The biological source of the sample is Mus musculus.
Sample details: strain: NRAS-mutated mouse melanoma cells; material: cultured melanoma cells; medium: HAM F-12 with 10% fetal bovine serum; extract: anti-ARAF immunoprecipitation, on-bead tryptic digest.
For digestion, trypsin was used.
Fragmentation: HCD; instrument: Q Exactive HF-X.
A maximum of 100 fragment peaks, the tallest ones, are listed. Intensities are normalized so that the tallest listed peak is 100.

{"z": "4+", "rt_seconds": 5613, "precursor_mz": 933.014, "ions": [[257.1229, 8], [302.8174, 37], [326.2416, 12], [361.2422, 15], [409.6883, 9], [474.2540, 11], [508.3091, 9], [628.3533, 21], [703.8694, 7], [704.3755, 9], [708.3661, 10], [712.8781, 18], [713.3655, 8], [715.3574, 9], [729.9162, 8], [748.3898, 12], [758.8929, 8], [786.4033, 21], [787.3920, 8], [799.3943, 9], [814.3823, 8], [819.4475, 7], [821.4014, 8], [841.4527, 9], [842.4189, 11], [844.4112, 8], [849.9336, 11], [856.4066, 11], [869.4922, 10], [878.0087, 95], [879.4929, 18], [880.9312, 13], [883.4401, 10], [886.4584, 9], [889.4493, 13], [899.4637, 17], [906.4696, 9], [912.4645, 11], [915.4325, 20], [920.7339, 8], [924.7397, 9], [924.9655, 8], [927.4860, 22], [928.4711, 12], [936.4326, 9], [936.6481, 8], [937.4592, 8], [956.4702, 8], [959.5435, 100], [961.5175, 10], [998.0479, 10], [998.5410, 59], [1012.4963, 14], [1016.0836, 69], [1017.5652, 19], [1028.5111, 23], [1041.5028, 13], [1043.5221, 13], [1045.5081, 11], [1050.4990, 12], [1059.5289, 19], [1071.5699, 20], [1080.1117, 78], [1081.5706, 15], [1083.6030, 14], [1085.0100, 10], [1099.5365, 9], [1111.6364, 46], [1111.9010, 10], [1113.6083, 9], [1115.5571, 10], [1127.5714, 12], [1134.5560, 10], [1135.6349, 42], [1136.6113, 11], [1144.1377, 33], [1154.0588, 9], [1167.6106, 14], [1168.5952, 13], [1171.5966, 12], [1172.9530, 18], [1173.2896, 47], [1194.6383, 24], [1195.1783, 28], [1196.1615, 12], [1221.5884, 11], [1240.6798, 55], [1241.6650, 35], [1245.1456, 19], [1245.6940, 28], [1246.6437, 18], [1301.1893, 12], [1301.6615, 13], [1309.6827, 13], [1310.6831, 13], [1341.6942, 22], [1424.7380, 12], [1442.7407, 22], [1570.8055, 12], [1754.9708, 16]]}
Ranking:
1) LVLAGRMGEAIETTQQLYPSLLERNPNLLFTLK	90%
Calculated monoisotopic mass: 3728.0335 Da
Matched intensity: 51%
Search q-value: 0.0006
Source protein: Ran-binding protein 9 (Ranbp9, P69566)
Residues: 338-370
Neutral mass: 3728.027 Da
Assigned peaks:
- QQ internal, 257.1229
- b3, 326.2416
- y3, 361.2422
- y4, 508.3091
- b14-H2O 2+, 712.8781
- b14-NH3 2+, 713.3655
- b16 2+, 849.9336
- y15-NH3 2+, 869.4922
- y15 2+, 878.0087
- b17 2+, 906.4696
- b9, 927.4860
- y16 2+, 959.5435
- b10, 998.5410
- y17 2+, 1016.0836
- b20-NH3 2+, 1071.5699
- y18 2+, 1080.1117
- b11, 1111.6364
- b21-H2O 2+, 1127.5714
- y19-NH3 2+, 1135.6349
- b21 2+, 1136.6113
- y19 2+, 1144.1377
- y31 3+, 1172.9530
- y31 3+ M+1, 1173.2896
- y20 2+, 1194.6383
- b12, 1240.6798
- y22-NH3 2+, 1301.1893
- y22 2+, 1309.6827
- b13, 1341.6942
- b14-H2O, 1424.7380
- b14, 1442.7407
- b15, 1570.8055